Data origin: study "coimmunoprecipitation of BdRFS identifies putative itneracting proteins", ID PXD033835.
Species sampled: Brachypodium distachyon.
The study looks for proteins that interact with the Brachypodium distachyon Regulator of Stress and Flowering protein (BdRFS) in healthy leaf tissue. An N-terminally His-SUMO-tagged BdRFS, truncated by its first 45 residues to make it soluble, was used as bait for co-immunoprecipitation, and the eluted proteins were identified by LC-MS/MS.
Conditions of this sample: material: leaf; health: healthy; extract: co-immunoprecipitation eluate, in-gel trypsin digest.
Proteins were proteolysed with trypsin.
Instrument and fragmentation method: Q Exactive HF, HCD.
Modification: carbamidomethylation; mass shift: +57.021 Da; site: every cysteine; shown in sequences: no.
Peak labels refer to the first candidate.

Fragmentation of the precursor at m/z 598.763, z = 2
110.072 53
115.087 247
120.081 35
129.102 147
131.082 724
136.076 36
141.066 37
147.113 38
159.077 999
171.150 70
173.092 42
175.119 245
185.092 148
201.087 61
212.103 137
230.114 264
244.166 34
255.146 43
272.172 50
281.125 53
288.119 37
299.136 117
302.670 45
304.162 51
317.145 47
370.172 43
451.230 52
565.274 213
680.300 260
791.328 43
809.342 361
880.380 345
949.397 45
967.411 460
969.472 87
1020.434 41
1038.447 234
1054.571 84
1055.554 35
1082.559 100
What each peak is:
175.12 → y1
304.16 → y2
451.23 → y3
565.27 → y4
680.30 → y5
809.34 → y6
880.38 → y7
967.41 → y8
1038.45 → y9
159.08 → b2
230.11 → b3
317.15 → b4
791.33 → y6-H2O
949.40 → y8-H2O
1020.43 → y9-H2O
141.07 → b2-H2O
212.10 → b3-H2O
299.14 → b4-H2O
370.17 → b5-H2O
131.08 → a2
173.09 → int. AE-CO
201.09 → int. AE
288.12 → int. SAE
120.08 → imm. F
Peptide call: SAASAEDNFER - 0.99
Calculated mass: 1195.5105 Da; Intensity explained: 79%; From protein: Coatomer subunit epsilon (LOC100834675, I1J1Q5); Precursor neutral mass: 1195.511 Da; Order not shown by the fragments: S1-A2